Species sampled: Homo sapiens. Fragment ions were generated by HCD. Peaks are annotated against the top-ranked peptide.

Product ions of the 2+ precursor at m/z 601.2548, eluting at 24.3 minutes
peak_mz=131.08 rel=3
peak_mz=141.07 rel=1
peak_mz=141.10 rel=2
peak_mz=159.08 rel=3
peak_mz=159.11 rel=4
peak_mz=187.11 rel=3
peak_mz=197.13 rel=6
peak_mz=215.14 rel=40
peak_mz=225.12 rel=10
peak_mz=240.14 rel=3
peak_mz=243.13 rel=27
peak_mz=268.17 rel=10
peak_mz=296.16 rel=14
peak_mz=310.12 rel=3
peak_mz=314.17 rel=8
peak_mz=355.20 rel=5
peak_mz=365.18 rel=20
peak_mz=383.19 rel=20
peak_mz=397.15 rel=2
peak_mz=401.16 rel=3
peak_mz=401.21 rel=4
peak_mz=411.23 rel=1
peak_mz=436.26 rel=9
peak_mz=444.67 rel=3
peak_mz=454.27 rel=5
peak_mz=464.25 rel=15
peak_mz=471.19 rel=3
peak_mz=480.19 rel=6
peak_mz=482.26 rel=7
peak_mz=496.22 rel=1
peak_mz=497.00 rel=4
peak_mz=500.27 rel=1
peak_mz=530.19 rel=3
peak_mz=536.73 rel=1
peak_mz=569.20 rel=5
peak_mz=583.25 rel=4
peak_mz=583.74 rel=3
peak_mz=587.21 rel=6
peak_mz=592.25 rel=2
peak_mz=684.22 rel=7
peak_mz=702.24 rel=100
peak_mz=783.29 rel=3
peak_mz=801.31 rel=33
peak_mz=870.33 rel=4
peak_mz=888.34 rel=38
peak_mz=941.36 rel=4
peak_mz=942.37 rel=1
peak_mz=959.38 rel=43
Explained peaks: 530.19 is y5 | 587.21 is y6 | 702.24 is y7 | 801.31 is y8 | 401.16 is y8^2 | 888.34 is y9 | 444.67 is y9^2 | 959.38 is y10 | 480.19 is y10^2 | 536.73 is y11^2 | 243.13 is b2 | 314.17 is b3 | 401.21 is b4 | 500.27 is b5 | 569.20 is y6-H2O | 684.22 is y7-H2O | 783.29 is y8-H2O | 870.33 is y9-H2O | 941.36 is y10-H2O | 471.19 is y10-H2O^2 | 225.12 is b2-H2O | 296.16 is b3-H2O | 383.19 is b4-H2O | 482.26 is b5-H2O | 215.14 is a2 | 592.25 is precursor-H2O^2 | 131.08 is int(AS-CO) | 141.07 is int(AS-H2O) | 159.08 is int(AS) | 159.11 is int(SV-CO) | 187.11 is int(SV) | 310.12 is int(N[Deamidated]GH) | 397.15 is int(N[Deamidated]GHS)
Top candidate: ELASVN[Deamidated]GHSGDD
Match confidence: almost certain
Other contenders: none
PTMs: deamidation on N6
Formula: C47H72N14O23
Error: +4.6 ppm
Protein: Pre-mRNA-processing factor 39 (PRPF39, Q86UA1)
Taxon: Homo sapiens
Observed mass: 1200.495 Da
Stretches of unproven order: H8-D12